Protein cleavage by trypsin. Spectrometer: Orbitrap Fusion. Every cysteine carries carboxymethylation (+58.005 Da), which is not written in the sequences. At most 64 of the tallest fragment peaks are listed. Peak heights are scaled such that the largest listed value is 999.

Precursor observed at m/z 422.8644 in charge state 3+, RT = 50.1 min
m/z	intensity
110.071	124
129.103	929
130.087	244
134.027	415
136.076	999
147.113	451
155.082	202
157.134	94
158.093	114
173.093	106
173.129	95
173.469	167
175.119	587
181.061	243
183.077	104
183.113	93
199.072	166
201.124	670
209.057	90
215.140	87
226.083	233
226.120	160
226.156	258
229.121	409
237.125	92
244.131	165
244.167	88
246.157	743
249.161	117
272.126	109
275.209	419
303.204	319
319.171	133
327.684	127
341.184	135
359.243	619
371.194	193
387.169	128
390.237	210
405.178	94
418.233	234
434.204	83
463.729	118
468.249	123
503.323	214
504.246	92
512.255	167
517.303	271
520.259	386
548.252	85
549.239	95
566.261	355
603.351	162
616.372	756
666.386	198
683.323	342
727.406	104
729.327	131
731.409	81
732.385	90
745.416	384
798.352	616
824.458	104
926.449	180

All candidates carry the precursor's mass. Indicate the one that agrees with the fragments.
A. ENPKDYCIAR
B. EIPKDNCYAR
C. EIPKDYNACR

Answer: A

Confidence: 99%
What each peak is: 136.08 -> imm Y, 158.09 -> y1-NH3, 175.12 -> y1, 226.08 -> b2-H2O, 226.12 -> b4-H2O²⁺, 246.16 -> y2, 341.18 -> int(PKD), 359.24 -> y3, 463.73 -> y7²⁺, 504.25 -> int(PKDY), 512.26 -> y8²⁺, 520.26 -> y4, 566.26 -> b5-H2O, 683.32 -> y5, 729.33 -> b6-H2O, 798.35 -> y6, 926.45 -> y7